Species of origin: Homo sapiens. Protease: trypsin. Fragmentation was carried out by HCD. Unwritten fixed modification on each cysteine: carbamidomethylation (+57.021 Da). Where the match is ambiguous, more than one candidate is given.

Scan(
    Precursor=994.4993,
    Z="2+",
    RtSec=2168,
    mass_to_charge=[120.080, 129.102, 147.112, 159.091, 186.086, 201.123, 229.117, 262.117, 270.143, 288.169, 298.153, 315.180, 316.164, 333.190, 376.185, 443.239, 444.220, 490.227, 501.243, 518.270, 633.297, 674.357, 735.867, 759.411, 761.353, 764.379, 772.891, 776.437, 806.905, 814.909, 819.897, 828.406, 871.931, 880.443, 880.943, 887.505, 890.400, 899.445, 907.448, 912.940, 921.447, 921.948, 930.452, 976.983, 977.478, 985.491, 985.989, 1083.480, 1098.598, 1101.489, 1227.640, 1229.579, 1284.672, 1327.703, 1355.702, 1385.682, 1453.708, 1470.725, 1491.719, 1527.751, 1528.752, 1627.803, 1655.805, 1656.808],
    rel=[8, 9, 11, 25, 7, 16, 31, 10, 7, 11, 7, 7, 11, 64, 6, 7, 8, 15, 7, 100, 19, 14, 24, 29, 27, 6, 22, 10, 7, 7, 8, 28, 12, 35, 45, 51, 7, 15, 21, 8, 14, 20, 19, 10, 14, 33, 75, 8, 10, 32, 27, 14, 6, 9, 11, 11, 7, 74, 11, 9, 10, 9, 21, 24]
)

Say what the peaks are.
m/z 147.112: y1
m/z 333.190: y2
m/z 518.270: y4
m/z 633.297: y5
m/z 761.353: y7
m/z 890.400: y8
m/z 1101.489: y10
m/z 1229.579: y11
m/z 1385.682: y12
m/z 806.905: y14 2+
m/z 880.443: y15 2+
m/z 229.117: b2
m/z 376.185: b3
m/z 490.227: b4
m/z 759.411: b6
m/z 887.505: b7
m/z 1098.598: b9
m/z 1227.640: b10
m/z 1284.672: b11
m/z 1355.702: b12
m/z 1470.725: b13
m/z 735.867: b13 2+
m/z 1527.751: b14
m/z 764.379: b14 2+
m/z 1655.805: b15
m/z 828.406: b15 2+
m/z 921.447: b16 2+
m/z 129.102: y1-H2O
m/z 315.180: y2-H2O
m/z 316.164: y2-NH3
m/z 443.239: y3-H2O
m/z 444.220: y3-NH3
m/z 501.243: y4-NH3
m/z 1083.480: y10-H2O
m/z 871.931: y15-NH3 2+
m/z 1453.708: b13-NH3
m/z 819.897: b15-NH3 2+
m/z 912.940: b16-NH3 2+
m/z 201.123: a2
m/z 1327.703: a12
m/z 1627.803: a15
m/z 985.491: precursor-H2O 2+
m/z 985.989: precursor-NH3 2+
m/z 186.086: internal GQ
m/z 262.117: internal FN
m/z 120.080: imm(F)
m/z 159.091: imm(W)
m/z 880.943: y15 2+ isotope
m/z 921.948: b16 2+ isotope
m/z 1528.752: b14 isotope
m/z 1656.808: b15 isotope

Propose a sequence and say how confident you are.
VEFNIRKPNEGADGQWK
Confidence in the match: 99%
Not ruled out: nothing close

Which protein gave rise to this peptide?
SERPINE1 mRNA-binding protein 1 (SERBP1, Q8NC51), residues 304 to 320.

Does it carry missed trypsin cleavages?
Yes; the enzyme missed 1, after R6.

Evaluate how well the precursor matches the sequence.
The deviation from the calculated m/z of 994.5029 is -3.6 ppm.